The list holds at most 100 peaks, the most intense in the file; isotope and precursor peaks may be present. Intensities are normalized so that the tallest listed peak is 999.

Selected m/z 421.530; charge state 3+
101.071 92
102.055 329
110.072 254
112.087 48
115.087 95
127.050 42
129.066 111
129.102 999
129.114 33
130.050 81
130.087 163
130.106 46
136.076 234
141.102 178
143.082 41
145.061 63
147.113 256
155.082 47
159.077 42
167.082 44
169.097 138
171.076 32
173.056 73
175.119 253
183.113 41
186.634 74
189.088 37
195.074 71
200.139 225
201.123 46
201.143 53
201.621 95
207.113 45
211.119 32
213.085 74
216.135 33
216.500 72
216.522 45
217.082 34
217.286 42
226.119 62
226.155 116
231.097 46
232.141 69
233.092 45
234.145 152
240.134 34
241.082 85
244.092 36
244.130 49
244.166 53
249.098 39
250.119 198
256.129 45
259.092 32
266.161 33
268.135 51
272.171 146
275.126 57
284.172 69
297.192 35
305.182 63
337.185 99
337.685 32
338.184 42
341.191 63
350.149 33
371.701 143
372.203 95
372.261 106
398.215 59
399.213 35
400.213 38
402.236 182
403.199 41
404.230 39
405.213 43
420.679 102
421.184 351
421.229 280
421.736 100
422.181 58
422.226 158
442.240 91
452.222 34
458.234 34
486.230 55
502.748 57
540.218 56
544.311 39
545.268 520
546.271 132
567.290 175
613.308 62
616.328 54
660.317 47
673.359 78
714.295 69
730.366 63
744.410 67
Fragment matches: 129.102 y1-H2O, 102.055 a1, 147.113 y1, 402.236 y4, 130.087 y1-NH3, 234.145 y2, 201.621 y4^2, 241.082 b2-H2O, 714.295 b6-H2O, 305.182 y3, 502.748 y9^2, 660.317 y6, 231.097 a2, 452.222 y8^2, 216.135 y2-H2O, 259.092 b2
Best hit: EETDKEEPASK [99%]
Mods: none | Formula: C51H83N13O24 | Calculated mass: 1261.5674 Da | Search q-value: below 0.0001 | Species: Homo sapiens | Precursor neutral mass: 1261.568 Da | Residues the ladder does not order: D4-K5

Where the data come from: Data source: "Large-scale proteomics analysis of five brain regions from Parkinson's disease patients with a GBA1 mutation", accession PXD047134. The sample material stems from Homo sapiens. The sample: material: brain tissue; clinical group: idiopathic Parkinson's disease. enzyme=trypsin. Tandem mass spectra were obtained on Q Exactive HF by means of HCD fragmentation.